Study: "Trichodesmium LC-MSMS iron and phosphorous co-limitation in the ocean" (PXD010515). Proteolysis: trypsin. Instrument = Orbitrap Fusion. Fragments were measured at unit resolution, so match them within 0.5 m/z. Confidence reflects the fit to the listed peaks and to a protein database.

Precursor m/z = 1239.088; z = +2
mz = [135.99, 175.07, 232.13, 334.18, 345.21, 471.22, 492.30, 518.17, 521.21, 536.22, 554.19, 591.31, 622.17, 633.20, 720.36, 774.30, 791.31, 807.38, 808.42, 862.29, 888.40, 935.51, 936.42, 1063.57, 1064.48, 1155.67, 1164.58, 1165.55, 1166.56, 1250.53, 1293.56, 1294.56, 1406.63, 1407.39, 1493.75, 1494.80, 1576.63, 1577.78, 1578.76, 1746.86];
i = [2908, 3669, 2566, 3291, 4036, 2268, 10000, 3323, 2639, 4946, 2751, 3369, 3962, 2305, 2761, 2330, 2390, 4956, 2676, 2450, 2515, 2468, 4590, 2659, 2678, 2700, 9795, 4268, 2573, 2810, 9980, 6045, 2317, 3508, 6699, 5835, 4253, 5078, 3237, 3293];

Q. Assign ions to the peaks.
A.
- y4, 492.30
- y11, 1293.56
- y10, 1164.58
- y13, 1493.75
- y11 isotope, 1294.56
- y13 isotope, 1494.80
- y7, 807.38
- b5-H2O, 536.22
- y10 isotope, 1165.55
- y3, 345.21
- y1, 175.07
- y5, 591.31
- b3-H2O, 334.18
- y6, 720.36
- b5, 554.19
- y7 isotope, 808.42
- y9, 1063.57
- y2, 232.13
- y8, 935.51
- y12, 1406.63

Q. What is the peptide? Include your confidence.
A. {"YGMSDLGLM[Oxidation]SLETQQSEVFLGR": 0.95}

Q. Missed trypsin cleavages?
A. No.

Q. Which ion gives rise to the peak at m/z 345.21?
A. The identity of the m/z 345.21 peak is y3: the last 3 residues (LGR), charge 1+.

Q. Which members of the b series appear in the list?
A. b5.